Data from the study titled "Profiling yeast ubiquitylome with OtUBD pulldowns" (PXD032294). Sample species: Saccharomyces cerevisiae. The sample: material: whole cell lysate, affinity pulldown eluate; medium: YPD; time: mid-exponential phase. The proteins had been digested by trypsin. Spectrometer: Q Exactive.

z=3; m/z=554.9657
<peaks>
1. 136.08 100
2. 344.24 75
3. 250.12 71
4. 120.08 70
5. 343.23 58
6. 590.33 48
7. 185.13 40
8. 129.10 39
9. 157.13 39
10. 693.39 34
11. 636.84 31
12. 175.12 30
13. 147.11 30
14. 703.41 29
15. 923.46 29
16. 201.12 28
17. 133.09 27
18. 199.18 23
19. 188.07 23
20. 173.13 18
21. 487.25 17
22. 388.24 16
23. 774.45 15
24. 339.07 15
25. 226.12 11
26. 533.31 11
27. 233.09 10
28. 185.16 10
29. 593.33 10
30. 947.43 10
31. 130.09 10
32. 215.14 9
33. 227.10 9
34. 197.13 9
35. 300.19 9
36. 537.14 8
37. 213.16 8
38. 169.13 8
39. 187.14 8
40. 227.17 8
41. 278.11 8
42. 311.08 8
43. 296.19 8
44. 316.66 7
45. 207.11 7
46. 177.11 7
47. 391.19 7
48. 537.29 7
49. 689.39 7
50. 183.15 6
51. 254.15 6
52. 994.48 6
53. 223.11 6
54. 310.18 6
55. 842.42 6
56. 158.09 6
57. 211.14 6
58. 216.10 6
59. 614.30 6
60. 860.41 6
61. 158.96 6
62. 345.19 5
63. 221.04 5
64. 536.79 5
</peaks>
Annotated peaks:
175.12	y1 +R
388.24	y3 +GR
316.66	y5++ +ED
487.25	y8++ +IID
536.79	y9++ +V
593.33	y10++ +L
636.84	y11++ +S
693.39	y12++ +L
278.11	b2 +NY
391.19	b3 +L
158.09	y1-NH3
614.30	y5-H2O
250.12	a2
300.19	internal SLV
136.08	imm Y
537.29	y9++ isotope
Hits: {"NYLSLVIIDEDGRR": "99%"}
PTMs: none; Mass error: +1.0 ppm; Explained intensity: 30%; Cleavages seen: 8 of 13; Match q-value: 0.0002; Source protein: Carboxypeptidase Y-deficient protein 8 (PEP8, P40335); Protein positions: 353-366; Organism: Saccharomyces cerevisiae; Measured neutral mass: 1661.875 Da
Probably mixed in: LAC(+45.99)ALGPAFAK [z=2] - y1 147.11, b2 185.13, y5 533.31, y6 590.33, y7 703.41, y8 774.45, y10 994.48